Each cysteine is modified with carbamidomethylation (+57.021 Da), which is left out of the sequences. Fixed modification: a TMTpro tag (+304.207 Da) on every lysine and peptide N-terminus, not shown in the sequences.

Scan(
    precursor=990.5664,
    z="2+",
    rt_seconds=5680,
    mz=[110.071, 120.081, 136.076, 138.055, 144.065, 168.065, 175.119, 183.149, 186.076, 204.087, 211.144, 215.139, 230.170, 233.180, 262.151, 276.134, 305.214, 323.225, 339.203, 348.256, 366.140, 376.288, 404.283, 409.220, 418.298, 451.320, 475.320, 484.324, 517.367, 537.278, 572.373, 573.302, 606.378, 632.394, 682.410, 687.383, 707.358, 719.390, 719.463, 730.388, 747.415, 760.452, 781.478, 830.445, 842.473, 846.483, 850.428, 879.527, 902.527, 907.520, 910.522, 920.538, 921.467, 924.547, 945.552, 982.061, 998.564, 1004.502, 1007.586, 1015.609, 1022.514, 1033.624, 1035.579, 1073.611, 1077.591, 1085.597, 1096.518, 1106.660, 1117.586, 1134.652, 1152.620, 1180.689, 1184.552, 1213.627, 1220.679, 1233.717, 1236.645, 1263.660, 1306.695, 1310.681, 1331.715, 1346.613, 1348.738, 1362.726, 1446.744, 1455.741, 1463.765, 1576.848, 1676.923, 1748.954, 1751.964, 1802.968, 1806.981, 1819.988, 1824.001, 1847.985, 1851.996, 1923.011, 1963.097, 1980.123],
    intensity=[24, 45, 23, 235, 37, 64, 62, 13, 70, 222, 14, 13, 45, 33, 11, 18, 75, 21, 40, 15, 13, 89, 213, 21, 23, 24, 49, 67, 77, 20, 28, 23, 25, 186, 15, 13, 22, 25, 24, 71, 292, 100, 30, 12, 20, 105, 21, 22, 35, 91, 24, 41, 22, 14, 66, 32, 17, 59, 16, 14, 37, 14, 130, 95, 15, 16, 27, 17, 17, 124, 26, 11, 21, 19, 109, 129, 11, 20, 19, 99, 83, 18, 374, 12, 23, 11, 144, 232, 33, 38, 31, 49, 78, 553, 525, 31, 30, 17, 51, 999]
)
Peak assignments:
175.119: y1 +R
262.151: y2 +S
409.220: y3 +F
537.278: y4 +Q
747.415: y6 +PL
846.483: y7 +V
945.552: y8 +V
1073.611: y9 +Q
1220.679: y10 +F
1348.738: y11 +Q
1463.765: y12 +D
1576.848: y13 +L
404.283: b1 +V
517.367: b2 +L
632.394: b3 +D
760.452: b4 +Q
907.520: b5 +F
1035.579: b6 +Q
1134.652: b7 +V
1233.717: b8 +V
730.388: y6-NH3
1331.715: y11-NH3
1446.744: y12-NH3
376.288: a1
879.527: a5
1007.586: a6
1106.660: a7
982.061: prec-NH3++
1980.123: prec
339.203: int PLQ
573.302: int PLQFS
120.081: F immonium
305.214: cleaved tag
Candidate peptides:
* VLDQFQVVPLQFSR, 99%
Chemical formula: C86[13C]7H147N21[15N]2O24
Theoretical neutral mass: 1979.1165 Da
Matched intensity: 55%
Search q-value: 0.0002
Observed mass: 1979.118 Da
Residues whose order the peaks leave open: P9-L10

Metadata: The biological source of the sample is Rattus norvegicus. Sample details: material: hippocampus; time: aged (70 weeks old at start); tmt mix: ethanol gavage and water gavage rats; fraction: 16. Proteins were cut into peptides with trypsin. These spectra were measured on Q Exactive HF.